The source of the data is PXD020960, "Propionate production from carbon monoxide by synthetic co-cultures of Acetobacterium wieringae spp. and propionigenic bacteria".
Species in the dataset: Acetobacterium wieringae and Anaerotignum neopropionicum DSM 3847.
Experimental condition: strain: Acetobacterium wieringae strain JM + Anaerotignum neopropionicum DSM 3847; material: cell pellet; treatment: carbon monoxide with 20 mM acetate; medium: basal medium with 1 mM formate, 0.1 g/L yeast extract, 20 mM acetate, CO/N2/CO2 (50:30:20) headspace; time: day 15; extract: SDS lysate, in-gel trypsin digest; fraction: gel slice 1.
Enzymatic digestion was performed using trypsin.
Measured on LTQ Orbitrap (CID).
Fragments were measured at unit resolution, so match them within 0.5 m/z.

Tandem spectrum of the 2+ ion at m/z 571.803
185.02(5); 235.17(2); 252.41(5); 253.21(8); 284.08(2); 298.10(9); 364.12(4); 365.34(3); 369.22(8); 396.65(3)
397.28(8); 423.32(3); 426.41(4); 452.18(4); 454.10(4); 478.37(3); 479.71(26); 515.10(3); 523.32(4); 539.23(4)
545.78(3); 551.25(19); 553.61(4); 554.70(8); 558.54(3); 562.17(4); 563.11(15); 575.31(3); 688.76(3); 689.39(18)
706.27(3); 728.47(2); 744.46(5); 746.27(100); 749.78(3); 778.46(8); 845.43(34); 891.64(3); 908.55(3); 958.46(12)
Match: IALVGNPNC[Carbamidomethyl]GK (prob. 99%)
Calculated mass: 1141.5914 Da
Intensity explained: 70%
Bonds covered: 6 of 10
Explained peaks:
185.02	b2
298.10	b3
364.12	y3
369.22	a4
397.28	b4
423.32	y8 2+
454.10	b5
479.71	y9 2+
551.25	b6-NH3
575.31	y5
689.39	y6
746.27	y7
845.43	y8
958.46	y9